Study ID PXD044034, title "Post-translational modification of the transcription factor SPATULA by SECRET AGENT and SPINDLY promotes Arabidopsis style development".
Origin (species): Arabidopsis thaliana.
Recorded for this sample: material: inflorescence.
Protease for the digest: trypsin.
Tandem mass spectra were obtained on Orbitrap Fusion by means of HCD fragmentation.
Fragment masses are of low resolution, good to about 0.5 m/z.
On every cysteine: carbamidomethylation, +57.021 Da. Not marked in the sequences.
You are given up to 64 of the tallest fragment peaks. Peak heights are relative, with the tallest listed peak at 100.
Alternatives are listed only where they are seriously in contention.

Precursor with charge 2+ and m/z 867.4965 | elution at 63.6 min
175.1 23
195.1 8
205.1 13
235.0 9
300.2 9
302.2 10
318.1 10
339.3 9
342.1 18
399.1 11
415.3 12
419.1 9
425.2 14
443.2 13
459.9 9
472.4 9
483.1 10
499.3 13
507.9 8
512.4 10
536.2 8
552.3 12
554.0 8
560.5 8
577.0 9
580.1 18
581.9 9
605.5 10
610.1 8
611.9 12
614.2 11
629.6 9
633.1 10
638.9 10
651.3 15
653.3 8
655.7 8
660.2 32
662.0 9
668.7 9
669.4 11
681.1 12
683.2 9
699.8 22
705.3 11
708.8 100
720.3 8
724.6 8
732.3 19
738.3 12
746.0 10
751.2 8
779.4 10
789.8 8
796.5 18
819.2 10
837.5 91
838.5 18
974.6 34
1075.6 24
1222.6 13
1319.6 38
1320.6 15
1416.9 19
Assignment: FGLPPFTHPAGLPVKR
ID confidence: 0.99
Modifications: none
Formula: C84H128N22O18
Theoretical neutral mass: 1732.9777 Da
Share of listed intensity explained: 54%
Bonds covered: 10 of 15
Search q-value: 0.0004
Measured neutral mass: 1732.978 Da
Order not shown by the fragments: F1-G2, P9-A10, G11-L12, P13-K15
Fragment assignments: y1 at 175.1; b2 at 205.1; b3-H2O at 300.2; b3 at 318.1; b4 at 415.3; y4 at 499.3; b5 at 512.4; y11^2 at 611.9; y6-H2O or y12-H2O^2 at 651.3; y12^2 at 660.2; y6 at 669.4; y13^2 at 708.8; a7 at 732.3; y8 at 837.5; y8 isotope at 838.5; y9 at 974.6; y10 at 1075.6; y11 at 1222.6; y12 at 1319.6; y12 isotope at 1320.6; y13 at 1416.9